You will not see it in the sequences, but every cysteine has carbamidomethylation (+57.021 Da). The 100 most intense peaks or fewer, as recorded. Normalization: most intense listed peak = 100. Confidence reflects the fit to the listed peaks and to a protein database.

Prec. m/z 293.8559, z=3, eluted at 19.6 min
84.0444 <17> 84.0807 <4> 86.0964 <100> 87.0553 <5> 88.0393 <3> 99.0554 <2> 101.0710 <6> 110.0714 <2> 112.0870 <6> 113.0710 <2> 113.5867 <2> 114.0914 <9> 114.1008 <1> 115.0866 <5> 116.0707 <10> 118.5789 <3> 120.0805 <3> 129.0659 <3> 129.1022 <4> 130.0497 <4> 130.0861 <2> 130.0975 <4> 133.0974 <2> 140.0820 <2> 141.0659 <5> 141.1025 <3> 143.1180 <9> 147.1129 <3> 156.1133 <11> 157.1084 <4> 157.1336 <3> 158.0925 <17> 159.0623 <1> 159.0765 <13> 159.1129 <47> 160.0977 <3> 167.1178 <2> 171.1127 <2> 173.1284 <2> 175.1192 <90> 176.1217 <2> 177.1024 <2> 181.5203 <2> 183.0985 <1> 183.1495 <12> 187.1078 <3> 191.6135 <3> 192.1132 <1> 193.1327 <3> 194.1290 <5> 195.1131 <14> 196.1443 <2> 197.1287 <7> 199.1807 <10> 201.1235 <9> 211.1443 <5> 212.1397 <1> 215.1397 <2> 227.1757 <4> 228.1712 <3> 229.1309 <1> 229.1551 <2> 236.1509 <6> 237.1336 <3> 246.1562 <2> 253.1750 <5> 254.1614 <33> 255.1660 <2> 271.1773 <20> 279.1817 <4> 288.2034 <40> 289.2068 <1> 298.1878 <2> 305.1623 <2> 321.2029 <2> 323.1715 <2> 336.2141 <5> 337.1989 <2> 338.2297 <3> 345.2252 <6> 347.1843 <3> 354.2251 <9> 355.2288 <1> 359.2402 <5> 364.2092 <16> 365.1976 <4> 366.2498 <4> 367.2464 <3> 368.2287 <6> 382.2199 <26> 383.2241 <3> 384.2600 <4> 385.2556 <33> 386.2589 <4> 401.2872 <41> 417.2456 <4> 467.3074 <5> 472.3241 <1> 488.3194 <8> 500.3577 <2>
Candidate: RPQIPLR [fairly high]
PTMs: none
Chemical formula: C39H70N14O9
Theoretical neutral mass: 878.5450 Da
Share of listed intensity explained: 58%
Bond coverage: 5 of 6
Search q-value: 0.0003
Taxon: Toxoplasma gondii
Residues whose order the peaks leave open: R1-P2
Assignments: 175.12 is y1; 288.20 is y2; 385.26 is y3; 193.13 is y3(2+); 254.16 is b2; 382.22 is b3; 191.61 is b3(2+); 157.11 is y1-H2O; 158.09 is y1-NH3; 271.18 is y2-NH3; 367.25 is y3-H2O; 368.23 is y3-NH3; 236.15 is b2-H2O; 237.13 is b2-NH3; 118.58 is b2-H2O(2+); 364.21 is b3-H2O; 365.20 is b3-NH3; 183.10 is b3-NH3(2+); 354.23 is a3; 183.15 is IP-CO internal; 211.14 is IP internal; 84.04 is immonium Q-NH3; 86.10 is immonium L/I; 101.07 is immonium Q; 112.09 is immonium R-NH3; 176.12 is y1 M+1; 192.11 is b3(2+) M+1; 255.17 is b2 M+1; 289.21 is y2 M+1; 355.23 is a3 M+1; 383.22 is b3 M+1; 386.26 is y3 M+1

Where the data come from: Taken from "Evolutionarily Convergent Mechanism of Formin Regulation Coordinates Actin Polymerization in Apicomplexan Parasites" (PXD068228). The sample was sourced from Toxoplasma gondii ME49. Sample details: strain: ME49; extract: in-gel tryptic digest. Digest: trypsin. The instrument used was Orbitrap Eclipse.